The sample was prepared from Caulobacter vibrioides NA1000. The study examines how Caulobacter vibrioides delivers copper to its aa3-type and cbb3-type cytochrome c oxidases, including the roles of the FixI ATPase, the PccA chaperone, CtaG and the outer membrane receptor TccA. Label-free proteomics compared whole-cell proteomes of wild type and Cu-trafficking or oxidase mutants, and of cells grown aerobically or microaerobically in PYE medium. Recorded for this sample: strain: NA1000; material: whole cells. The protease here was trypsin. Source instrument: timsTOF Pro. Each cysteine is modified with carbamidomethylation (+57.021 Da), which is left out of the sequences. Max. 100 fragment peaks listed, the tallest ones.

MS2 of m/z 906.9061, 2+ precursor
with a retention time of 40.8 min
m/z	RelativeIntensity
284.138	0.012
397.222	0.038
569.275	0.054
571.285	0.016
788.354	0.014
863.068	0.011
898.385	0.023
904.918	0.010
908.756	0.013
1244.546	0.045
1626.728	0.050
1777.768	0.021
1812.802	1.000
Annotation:
1244.55: y11
1626.73: y15
284.14: b2 +WP
397.22: b3 +I
569.28: b5 +GD
898.39: parent-NH3 2+
1812.80: parent
Peptide candidates:
1. WPIGDPSSEGFTFCGR (0.90)
Modified residues: only the fixed ones
Molecular formula: C81H113N21O25S
Share of listed intensity explained: 93%
Bond coverage: 4 of 15
Observed mass: 1811.798 Da